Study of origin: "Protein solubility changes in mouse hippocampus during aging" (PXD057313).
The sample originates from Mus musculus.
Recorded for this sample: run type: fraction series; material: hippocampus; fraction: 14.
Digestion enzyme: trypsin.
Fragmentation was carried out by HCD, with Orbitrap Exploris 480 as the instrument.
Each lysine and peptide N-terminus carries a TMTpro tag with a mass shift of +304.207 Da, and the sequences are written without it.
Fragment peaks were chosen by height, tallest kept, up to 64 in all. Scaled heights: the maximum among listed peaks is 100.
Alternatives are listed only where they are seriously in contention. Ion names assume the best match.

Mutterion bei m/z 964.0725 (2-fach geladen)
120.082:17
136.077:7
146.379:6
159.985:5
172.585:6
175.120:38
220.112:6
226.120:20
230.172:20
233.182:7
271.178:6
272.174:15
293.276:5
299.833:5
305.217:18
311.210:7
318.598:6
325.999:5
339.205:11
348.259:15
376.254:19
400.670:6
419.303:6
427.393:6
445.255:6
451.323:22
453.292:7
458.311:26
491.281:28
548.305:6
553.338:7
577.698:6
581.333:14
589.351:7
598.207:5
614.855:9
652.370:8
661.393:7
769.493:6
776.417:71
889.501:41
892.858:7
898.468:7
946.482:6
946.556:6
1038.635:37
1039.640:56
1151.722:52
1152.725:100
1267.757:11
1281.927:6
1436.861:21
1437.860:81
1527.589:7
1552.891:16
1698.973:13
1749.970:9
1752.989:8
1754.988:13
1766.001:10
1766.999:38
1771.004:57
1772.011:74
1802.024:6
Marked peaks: y1 (175.120); y4 (458.311); y9 (1038.635); y10 (1151.722); y13 (1436.861); b1 (376.254); b2 (491.281); b3 (548.305); b4 (661.393); b5 (776.417); b6 (889.501); y2-NH3 (271.178); a1 (348.259); int. IPQ (339.205); int. PQLLE (581.333); int. PQLLEA (652.370); whole tag (305.217)
Best match: ADGLDIPQLLEAVLR
Reliability: almost certain, 99%
Other possibilities: none
Modified residues: only the fixed ones; Formula: C80[13C]7H148N20[15N]2O26; Calculated monoisotopic mass: 1926.1111 Da; Bond coverage: 8 of 14; Order taken from the database: P7-E11, A12-L14